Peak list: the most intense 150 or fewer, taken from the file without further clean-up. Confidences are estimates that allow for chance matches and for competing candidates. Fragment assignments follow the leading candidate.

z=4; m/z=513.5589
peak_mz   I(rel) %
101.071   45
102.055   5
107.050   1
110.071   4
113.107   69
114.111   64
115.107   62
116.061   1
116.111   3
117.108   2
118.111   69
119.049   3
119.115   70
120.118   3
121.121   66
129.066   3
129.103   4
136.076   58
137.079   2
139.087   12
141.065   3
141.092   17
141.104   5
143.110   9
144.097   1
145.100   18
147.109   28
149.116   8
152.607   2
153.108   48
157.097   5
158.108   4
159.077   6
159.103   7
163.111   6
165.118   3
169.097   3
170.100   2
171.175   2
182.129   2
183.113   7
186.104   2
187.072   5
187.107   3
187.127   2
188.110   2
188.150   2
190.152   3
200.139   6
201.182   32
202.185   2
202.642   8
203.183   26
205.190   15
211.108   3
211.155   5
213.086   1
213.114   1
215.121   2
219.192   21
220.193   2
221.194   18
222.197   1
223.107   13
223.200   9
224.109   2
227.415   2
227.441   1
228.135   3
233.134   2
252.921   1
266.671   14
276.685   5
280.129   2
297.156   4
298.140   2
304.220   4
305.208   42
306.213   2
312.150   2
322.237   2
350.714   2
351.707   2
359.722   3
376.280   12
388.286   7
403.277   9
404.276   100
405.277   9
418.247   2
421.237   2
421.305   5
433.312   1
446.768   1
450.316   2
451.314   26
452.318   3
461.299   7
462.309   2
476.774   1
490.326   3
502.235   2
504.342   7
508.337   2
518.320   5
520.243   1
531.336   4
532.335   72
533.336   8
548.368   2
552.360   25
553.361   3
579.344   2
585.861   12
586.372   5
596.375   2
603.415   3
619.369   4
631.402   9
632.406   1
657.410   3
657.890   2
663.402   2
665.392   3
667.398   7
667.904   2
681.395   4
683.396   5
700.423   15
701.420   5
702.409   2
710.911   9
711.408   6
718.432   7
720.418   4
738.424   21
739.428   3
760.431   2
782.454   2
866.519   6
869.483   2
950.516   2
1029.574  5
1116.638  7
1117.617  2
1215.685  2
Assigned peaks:
451.31: y1 +K(+304.21)
552.36: y2 +T
276.69: y2(2+)
681.40: y3 +E
738.42: y4 +G
585.86: y5(2+) +K(+304.21)
667.40: y6(2+) +Y
710.91: y7(2+) +S
760.43: y8(2+) +V
404.28: b1 +(+304.21)-V
532.34: b2 +Q
631.40: b3 +V
718.43: b4 +S
663.40: y3-H2O
720.42: y4-H2O
700.42: b4-H2O
376.28: a1
504.34: a2
603.42: a3
159.08: int GE-CO
169.10: int VS-H2O
187.07: int GE
187.11: int VS
490.33: int K(+304.21)G
619.37: int K(+304.21)GE
683.40: int SYK(+304.21)
101.07: immonium Q
102.06: immonium E
136.08: immonium Y
305.21: whole tag
113.11: reporter ion
114.11: reporter ion
115.11: reporter ion
116.11: reporter ion
117.11: reporter ion
118.11: reporter ion
119.12: reporter ion
120.12: reporter ion
121.12: reporter ion
137.08: immonium Y iso1
306.21: whole tag iso1
405.28: b1 iso1
452.32: y1 iso1
533.34: b2 iso1
553.36: y2 iso1
632.41: b3 iso1
667.90: y6(2+) iso1
701.42: b4-H2O iso1
711.41: y7(2+) iso1
739.43: y4 iso1
Candidate: (+304.21)-VQVSYK(+304.21)GETK(+304.21) [99%]
Mods: an iTRAQ 8-plex tag on the N-terminus, an iTRAQ 8-plex tag on K6 and an iTRAQ 8-plex tag on K10
Chemical formula: C71[13C]21H155N22[15N]3O26
Precursor mass error: -6.1 ppm
Cleavages seen: 9 of 9
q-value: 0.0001
Observed mass: 2050.206 Da
Order taken from the database: none

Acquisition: The origin of the sample is Capra hircus. Experimental condition: strain: Anhui white goat; material: ovary; itraq mix: prepubertal and pubertal ovaries. Proteolysis was carried out with trypsin. The peptides were measured on Q Exactive HF.